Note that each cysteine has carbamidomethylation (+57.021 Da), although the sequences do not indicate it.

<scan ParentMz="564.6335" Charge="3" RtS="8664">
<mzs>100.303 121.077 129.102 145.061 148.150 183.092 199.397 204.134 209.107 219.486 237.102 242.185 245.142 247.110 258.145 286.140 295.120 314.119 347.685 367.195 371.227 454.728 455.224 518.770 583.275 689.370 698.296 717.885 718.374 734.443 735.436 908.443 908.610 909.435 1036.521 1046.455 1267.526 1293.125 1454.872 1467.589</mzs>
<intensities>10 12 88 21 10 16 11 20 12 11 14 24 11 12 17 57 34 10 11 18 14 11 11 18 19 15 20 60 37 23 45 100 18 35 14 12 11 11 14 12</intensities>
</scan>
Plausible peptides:
- SGLGDILKPLN(+0.98)SEYGK (0.99)
Elemental formula: C75H122N18O26 | Intensity explained: 52% | Bonds covered: 9 of 15 | Protein: Photosystem II reaction center protein H (psbH, Q6YXN1) | Neutral mass: 1690.879 Da | Stretches of unproven order: S1-G2, D5-L7, P9-L10, S12-E13, G15-K16
Matched peaks:
- 204.134: y2
- 367.195: y3
- 583.275: y5
- 698.296: y6
- 908.443: y8
- 454.728: y8^2
- 1036.521: y9
- 518.770: y9^2
- 689.370: y12^2
- 717.885: y13^2
- 145.061: b2
- 258.145: b3
- 129.102: y1-H2O
- 286.140: internal LGD

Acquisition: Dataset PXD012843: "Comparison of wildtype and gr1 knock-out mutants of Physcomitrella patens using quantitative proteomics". The sample material stems from Physcomitrium patens. Experimental condition: material: protonema; treatment: high light; time: 1 h; mixed genotypes: wild type background (plastid roGFP2 sensor line) and gr1 knockout. The peptides result from digestion with trypsin. Setup: Q Exactive, HCD.